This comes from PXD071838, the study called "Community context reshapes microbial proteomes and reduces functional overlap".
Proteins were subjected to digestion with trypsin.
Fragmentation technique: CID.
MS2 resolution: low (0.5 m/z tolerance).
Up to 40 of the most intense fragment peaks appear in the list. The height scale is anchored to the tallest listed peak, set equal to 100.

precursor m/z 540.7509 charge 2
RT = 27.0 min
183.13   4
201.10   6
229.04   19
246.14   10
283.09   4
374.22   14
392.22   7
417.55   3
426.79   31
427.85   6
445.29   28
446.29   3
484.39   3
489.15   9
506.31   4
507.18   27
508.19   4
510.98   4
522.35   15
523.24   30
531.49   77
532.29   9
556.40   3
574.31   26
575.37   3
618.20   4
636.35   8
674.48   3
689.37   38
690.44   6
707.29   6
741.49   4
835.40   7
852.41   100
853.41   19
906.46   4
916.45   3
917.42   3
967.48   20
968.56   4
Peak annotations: a2+ at 201.10; b2+ at 229.04; y2+ at 246.14; y3+ or b3-H2O+ at 374.22; b3+ at 392.22; y7++ at 426.79; y4+ at 445.29; y4+ iso1 at 446.29; y8++ at 484.39; b4-H2O+ at 489.15; b4+ at 507.18; b4+ iso1 at 508.19; precursor-H2O++ at 531.49; y5-H2O+ at 556.40; y5+ at 574.31; y5+ iso1 at 575.37; b5-H2O+ at 618.20; b5+ at 636.35; y6+ at 689.37; y6+ iso1 at 690.44; b6+ at 707.29; y7+ at 852.41; y7+ iso1 at 853.41; b8+ at 906.46; y8+ at 967.48; y8+ iso1 at 968.56
Best hit: IDYDEAQAR
Posterior probability: 99%
PTMs: none
Chemical formula: C45H69N13O18
Cleavages seen: 8 of 8
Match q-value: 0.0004
From protein: Chromosome partition protein Smc (smc, A0A1M5TAB2)
Protein's organism: Butyrivibrio fibrisolvens
Observed mass: 1079.487 Da